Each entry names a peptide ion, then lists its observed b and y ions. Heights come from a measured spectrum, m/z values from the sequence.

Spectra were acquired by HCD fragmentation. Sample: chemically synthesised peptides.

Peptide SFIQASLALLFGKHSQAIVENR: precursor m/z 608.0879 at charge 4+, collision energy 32
175.119 18 y1
235.108 99 b2
289.162 28 y2
348.192 37 b3
517.273 25 y4
527.275 30 y9^2+
619.834 70 y11^2+
628.355 16 y17^3+
693.368 99 y12^2+
701.394 32 y6
749.910 87 y13^2+
806.452 45 y14^2+
841.970 63 y15^2+
916.485 43 y8
942.029 80 y17^2+
977.547 100 y18^2+
1053.544 35 y9

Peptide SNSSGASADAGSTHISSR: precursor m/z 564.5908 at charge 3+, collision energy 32
175.119 21 y1
202.082 81 b2
289.114 18 b3
300.167 18 y5^2+
349.183 38 y3
458.236 62 y9^2+
462.267 27 y4
515.749 47 y10^2+
551.268 32 y11^2+
594.784 100 y12^2+
599.326 23 y5
630.302 21 y13^2+
658.813 67 y14^2+
702.329 32 y15^2+
745.845 39 y16^2+
787.406 28 y7
844.427 63 y8
915.464 48 y9
1030.491 45 y10
1101.528 24 y11

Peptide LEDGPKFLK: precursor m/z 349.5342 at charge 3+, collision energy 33
147.113 100 y1
204.136 1 y3^2+
243.134 8 b2
260.197 28 y2
316.710 22 y5^2+
345.221 58 y6^2+
402.734 18 y7^2+
407.265 33 y3
467.256 6 y8^2+
535.360 19 y4
632.413 15 y5
640.330 4 b6
689.434 34 y6
787.398 10 b7
804.461 12 y7

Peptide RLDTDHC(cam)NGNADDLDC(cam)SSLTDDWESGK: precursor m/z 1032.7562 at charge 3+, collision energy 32
147.113 9 y1
204.134 18 y2
291.166 60 y3
369.680 11 b6^2+
385.219 27 b3
420.209 29 y4
449.695 10 b7^2+
506.717 17 b8^2+
535.228 21 b9^2+
592.249 62 b10^2+
601.294 75 b5
606.288 47 y5
627.768 36 b11^2+
685.281 41 b12^2+
721.315 31 y6
738.353 59 b6
742.795 100 b13^2+
799.337 22 b14^2+
836.342 22 y7
856.850 69 b15^2+
898.384 21 b7
936.865 8 b16^2+
937.390 58 y8
1012.427 28 b8
1050.474 33 y9
1137.506 25 y10
1183.491 15 b10
1224.538 25 y11
1245.990 16 b22^2+
1369.555 10 b12
1384.568 28 y12
1484.582 13 b13
1499.595 30 y13

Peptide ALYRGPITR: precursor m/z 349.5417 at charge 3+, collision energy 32
175.119 47 y1
185.128 5 b2
243.655 1 y4^2+
276.167 9 y2
350.217 9 y6^2+
389.251 5 y3
431.748 100 y7^2+
486.303 8 y4
488.290 36 y8^2+
504.293 1 b4
543.325 44 y5
561.314 2 b5

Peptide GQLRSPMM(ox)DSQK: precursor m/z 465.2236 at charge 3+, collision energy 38
147.113 100 y1
186.087 95 b2
271.656 5 b5^2+
275.171 20 y2
320.182 9 b6^2+
362.203 89 y3
455.272 40 b4
459.220 8 b8^2+
477.230 56 y4
542.305 30 b5
604.792 20 y10^2+
624.266 52 y5
755.306 6 y6
770.398 23 b7

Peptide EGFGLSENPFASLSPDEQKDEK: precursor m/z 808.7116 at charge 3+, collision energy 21
147.113 1 y1
187.071 4 b2
276.155 3 y2
334.140 6 b3
388.693 1 y6^2+
391.161 3 b4
494.733 4 y8^2+
504.245 8 b5
538.249 4 y9^2+
591.277 1 b6
594.791 1 y10^2+
638.307 4 y11^2+
647.336 1 y5
673.825 2 y12^2+
720.320 1 b7
747.360 10 y13^2+
776.378 1 y6
795.886 15 y14^2+
834.363 1 b8
852.907 15 y15^2+
917.429 20 y16^2+
960.945 100 y17^2+
988.458 4 y8
1017.476 14 b19^2+
1017.487 14 y18^2+
1045.997 28 y19^2+
1074.990 1 b20^2+
1075.490 4 y9
1119.532 2 y20^2+
1139.511 1 b21^2+
1148.042 1 y21^2+
1236.553 1 b12
1275.606 1 y11
1346.643 1 y12
1349.637 1 b13
1436.669 1 b14